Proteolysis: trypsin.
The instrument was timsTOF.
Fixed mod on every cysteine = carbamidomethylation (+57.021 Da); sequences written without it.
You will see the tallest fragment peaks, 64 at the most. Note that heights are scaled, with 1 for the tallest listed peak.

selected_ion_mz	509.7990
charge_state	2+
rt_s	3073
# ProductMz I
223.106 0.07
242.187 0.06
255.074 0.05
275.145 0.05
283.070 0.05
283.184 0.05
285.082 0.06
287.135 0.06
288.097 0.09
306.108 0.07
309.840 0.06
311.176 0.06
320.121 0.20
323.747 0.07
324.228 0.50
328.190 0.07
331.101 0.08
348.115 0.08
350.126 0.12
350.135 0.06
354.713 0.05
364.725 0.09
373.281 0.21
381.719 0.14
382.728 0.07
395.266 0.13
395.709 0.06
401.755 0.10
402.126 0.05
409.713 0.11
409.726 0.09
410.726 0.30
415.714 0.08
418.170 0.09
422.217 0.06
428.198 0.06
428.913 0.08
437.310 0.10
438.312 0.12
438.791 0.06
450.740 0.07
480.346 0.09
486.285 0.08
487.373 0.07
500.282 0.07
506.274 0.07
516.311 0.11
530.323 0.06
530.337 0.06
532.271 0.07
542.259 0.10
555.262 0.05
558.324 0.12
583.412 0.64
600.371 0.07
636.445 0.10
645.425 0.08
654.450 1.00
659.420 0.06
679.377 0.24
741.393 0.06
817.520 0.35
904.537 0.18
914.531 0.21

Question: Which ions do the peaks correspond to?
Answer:
m/z 373.28: y3 +LLK
m/z 583.41: y5 +PL
m/z 654.45: y6 +A
m/z 817.52: y7 +Y
m/z 904.54: y8 +S
m/z 242.19: y2-H2O
m/z 348.12: b3-NH3
m/z 418.17: b4-H2O
m/z 741.39: b7-H2O
m/z 324.23: internal PLL
m/z 395.27: internal APLL
m/z 437.31: internal PLLL

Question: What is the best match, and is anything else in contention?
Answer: NSYAPLLLK [confident, 99%]

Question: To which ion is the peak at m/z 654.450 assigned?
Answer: For m/z 654.450, the assignment is y6: the last 6 residues (APLLLK), charge 1+.

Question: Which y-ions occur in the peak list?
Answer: y3, y5, y6, y7 and y8.